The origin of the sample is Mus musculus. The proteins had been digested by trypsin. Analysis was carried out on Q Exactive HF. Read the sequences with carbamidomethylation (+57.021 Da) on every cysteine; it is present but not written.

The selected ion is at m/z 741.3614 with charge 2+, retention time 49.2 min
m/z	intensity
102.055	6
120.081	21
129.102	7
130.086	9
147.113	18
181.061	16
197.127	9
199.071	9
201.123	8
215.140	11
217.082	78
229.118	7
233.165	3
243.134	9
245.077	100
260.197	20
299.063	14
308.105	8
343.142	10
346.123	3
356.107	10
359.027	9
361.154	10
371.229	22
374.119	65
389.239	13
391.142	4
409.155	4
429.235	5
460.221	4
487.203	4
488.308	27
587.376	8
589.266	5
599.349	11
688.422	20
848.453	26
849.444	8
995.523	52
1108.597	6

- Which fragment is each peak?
  y1 147.113, y2 260.197, y3 389.239, y4 488.308, y5 587.376, y6 688.422, y7 848.453, y8 995.523, y9 1108.597, b2 245.077, b3 374.119, b4 487.203, y1-H2O 129.102, y1-NH3 130.086, y3-H2O 371.229, b3-H2O 356.107, a2 217.082, a3 346.123, int TV 201.123, int EL-CO 215.140, int VE 229.118, int EL 243.134, int FC 308.105, int CTV-H2O 343.142, int CTV 361.154, int FCT-H2O 391.142, int FCT 409.155, int TVVE 429.235, int CTVV 460.221, imm E 102.055, imm F 120.081

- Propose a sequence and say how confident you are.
  DEELFCTVVELK
Confidence in the match: 99%
Other possibilities: none found

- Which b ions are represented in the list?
  b2, b3 and b4.